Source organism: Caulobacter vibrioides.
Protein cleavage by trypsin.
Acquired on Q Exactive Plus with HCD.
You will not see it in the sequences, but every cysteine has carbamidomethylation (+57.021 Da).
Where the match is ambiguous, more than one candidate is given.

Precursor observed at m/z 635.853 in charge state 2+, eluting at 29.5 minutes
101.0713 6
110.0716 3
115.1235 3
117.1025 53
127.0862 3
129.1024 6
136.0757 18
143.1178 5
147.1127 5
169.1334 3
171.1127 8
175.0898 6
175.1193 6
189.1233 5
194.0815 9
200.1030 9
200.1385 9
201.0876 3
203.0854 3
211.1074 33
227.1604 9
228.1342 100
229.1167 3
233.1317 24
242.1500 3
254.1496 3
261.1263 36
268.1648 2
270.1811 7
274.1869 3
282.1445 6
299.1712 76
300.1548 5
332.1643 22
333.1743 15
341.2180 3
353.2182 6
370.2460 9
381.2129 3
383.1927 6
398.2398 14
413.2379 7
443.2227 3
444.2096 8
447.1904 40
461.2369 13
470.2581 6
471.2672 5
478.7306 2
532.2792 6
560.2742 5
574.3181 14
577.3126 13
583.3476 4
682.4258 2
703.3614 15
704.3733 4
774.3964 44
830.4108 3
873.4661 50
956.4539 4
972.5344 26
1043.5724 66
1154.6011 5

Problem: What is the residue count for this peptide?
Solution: Peptide length = 12 residues.

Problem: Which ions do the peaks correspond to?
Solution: y(1) +K = 147.1127; y(3) +GE = 333.1743; y(4) +Q = 461.2369; y(5) +L = 574.3181; y(6) +E = 703.3614; y(7) +A = 774.3964; y(8) +V = 873.4661; y(9) +V = 972.5344; y(10) +A = 1043.5724; b(2) +VQ = 228.1342; b(3) +A = 299.1712; b(4) +V = 398.2398; y(1)-H2O = 129.1024; y(4)-H2O = 443.2227; y(4)-NH3 = 444.2096; y(11)-NH3 = 1154.6011; y(11)-H2O++ = 577.3126; b(2)-NH3 = 211.1074; b(3)-NH3 = 282.1445; b(4)-NH3 = 381.2129; a(2) = 200.1385; a(4) = 370.2460; int(AV-CO) = 143.1178; int(AV) = 171.1127; int(QA) = 200.1030; int(AE) = 201.0876; int(LQ) = 242.1500; int(AVV) = 270.1811; int(VAE) = 300.1548; int(AVVA) = 341.2180; int(VAEL) = 413.2379; imm(Q) = 101.0713

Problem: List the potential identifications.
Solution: VQAVVAELQGEK, secure, 99%

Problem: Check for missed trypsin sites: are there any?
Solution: The peptide contains none.